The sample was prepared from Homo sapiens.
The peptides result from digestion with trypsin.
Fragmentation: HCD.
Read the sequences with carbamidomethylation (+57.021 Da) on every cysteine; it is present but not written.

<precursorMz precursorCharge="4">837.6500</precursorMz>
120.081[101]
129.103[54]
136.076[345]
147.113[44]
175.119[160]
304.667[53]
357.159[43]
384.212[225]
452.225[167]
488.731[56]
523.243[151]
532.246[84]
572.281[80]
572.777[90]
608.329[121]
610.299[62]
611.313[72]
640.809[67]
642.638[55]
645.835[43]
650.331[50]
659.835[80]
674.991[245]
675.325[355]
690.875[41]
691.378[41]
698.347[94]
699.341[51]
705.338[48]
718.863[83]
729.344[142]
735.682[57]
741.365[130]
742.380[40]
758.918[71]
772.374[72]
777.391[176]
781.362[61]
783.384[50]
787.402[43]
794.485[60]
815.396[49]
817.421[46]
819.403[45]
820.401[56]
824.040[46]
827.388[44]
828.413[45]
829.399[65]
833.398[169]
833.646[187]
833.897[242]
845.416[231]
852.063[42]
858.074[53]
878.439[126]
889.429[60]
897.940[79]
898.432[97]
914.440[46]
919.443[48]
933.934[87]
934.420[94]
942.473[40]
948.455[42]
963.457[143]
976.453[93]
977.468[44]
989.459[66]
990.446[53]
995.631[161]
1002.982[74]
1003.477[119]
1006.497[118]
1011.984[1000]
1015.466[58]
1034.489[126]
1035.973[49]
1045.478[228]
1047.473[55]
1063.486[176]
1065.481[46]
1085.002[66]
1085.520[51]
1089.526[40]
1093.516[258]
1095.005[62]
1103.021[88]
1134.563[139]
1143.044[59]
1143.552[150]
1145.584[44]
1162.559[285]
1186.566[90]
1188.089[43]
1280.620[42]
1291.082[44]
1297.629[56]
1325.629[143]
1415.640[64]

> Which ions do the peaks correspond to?
175.12 -> y1 +R | 608.33 -> y4 +YNR | 304.67 -> y4^2+ | 650.33 -> y10^2+ | 718.86 -> y11^2+ +H | 783.38 -> y12^2+ +E | 833.90 -> y13^2+ +T | 897.94 -> y14^2+ +Q | 963.46 -> y15^2+ +M | 642.64 -> y15^3+ | 1011.98 -> y16^2+ +P | 674.99 -> y16^3+ | 1093.52 -> y17^2+ +Y | 1143.04 -> y18^2+ +V | 1186.57 -> y19^2+ +S | 611.31 -> b5 | 698.35 -> b6 +S | 845.42 -> b7 +F | 976.45 -> b8 +M | 488.73 -> b8^2+ | 1063.49 -> b9 +S | 532.25 -> b9^2+ | 1162.56 -> b10 +V | 1325.63 -> b11 +Y | 705.34 -> y5-H2O | 819.40 -> y6-NH3 | 1145.58 -> y9-NH3 | 889.43 -> y14-NH3^2+ | 1002.98 -> y16-H2O^2+ | 1003.48 -> y16-NH3^2+ | 1085.00 -> y17-NH3^2+ | 1045.48 -> b9-H2O | 523.24 -> b9-H2O^2+ | 572.78 -> b10-H2O^2+ | 817.42 -> a7 | 1134.56 -> a10 | 1297.63 -> a11 | 833.40 -> p-NH3^4+ | 357.16 -> PMQ internal | 120.08 -> Imm-F | 136.08 -> Imm-Y | 675.33 -> y16^3+ 13C | 833.65 -> p-NH3^4+ 13C | 1143.55 -> y18^2+ 13C

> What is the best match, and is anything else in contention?
* LRPEDSFMSVYPMQTEHHQTPLDYNRR | fairly confident, 90%
* RLRPEDSFMSVYPMQTEHHQTPLDYNR | doubtful, 5%
Another sequence also explains some of the peaks.

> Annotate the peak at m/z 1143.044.
m/z: 1143.044 | Ion: y18^2+ | Description: the last 18 residues (VYPMQTEHHQTPLDYNRR), charge 2+

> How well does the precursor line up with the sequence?
Theoretical m/z 837.6476; mass error +2.9 ppm.